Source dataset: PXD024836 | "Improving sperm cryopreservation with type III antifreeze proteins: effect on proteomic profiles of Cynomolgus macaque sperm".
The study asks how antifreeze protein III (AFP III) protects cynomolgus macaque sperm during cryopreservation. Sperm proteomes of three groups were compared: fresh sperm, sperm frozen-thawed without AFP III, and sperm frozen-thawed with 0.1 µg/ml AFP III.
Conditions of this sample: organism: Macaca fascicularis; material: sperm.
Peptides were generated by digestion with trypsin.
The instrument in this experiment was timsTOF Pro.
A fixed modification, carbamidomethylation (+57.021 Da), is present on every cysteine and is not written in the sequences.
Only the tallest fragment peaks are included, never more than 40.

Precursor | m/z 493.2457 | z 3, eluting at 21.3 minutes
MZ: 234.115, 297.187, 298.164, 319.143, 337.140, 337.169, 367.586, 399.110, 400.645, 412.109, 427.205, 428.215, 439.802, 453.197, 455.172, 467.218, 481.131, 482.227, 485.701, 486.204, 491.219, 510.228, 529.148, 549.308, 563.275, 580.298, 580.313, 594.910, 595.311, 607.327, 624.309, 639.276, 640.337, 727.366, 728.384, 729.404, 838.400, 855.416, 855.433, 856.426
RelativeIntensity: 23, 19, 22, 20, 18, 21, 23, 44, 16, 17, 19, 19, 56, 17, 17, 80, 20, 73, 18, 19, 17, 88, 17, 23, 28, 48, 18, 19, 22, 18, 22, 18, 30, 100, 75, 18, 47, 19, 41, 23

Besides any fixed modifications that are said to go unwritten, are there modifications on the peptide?
No, none to report.

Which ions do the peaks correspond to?
y3 +YER: 467.218
y3 2+: 234.115
y4 +L: 580.313
y5 +F: 727.366
y6 +Q: 855.433
y6 2+: 428.215
b4: 510.228
y4-NH3: 563.275
y6-NH3: 838.400

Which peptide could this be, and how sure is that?
DKEHIQFLYER - very strong, 98%

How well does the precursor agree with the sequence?
Theory gives m/z 493.2527; the error is then -14.1 ppm.

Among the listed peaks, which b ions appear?
b4.

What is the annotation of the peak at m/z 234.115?
Ion: y3 2+. m/z: 234.115. Corresponds to the last 3 residues (YER), charge 2+.